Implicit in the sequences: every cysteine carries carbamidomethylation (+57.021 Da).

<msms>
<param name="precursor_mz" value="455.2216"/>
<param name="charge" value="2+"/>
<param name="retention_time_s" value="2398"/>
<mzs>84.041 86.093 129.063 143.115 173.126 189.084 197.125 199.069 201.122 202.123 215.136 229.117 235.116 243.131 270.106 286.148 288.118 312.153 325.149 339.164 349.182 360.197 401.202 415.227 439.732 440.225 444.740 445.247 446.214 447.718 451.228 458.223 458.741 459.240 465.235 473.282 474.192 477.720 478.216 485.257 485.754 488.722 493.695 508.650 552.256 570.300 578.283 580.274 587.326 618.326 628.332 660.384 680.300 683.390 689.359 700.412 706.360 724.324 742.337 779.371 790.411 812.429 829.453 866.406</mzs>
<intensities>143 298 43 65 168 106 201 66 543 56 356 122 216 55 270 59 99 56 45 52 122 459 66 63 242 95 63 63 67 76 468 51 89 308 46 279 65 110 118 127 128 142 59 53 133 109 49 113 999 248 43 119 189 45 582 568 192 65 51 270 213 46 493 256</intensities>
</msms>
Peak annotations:
- 451.228: y3
- 580.274: y4
- 243.131: b2
- 286.148: y2-H2O
- 325.149: y5-H2O++
- 312.153: b3-H2O
- 215.136: a2
- 446.214: p-H2O++
- 86.093: imm. L/I
Potential peptides:
* EISEFER (90%)
PTMs: none; Mass error: +5.1 ppm; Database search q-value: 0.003; Taxon: Cuniculiplasma divulgatum; Residues whose order the peaks leave open: E1-I2, F5-R7

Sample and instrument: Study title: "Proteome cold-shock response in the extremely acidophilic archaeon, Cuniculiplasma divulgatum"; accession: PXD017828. The analysed material came from Cuniculiplasma divulgatum. The study asks how the acidophilic archaeon Cuniculiplasma divulgatum responds to a short cold shock. Triplicate exponential cultures grown at 37 °C were split; one half was placed at 0 °C for 3 h while the other half stayed at 37 °C, and intracellular proteomes were compared by label-free quantification. Sample conditions: strain: S5 (JCM 30642T); material: cells; medium: modified DSMZ medium 88. Protease for the digest: trypsin.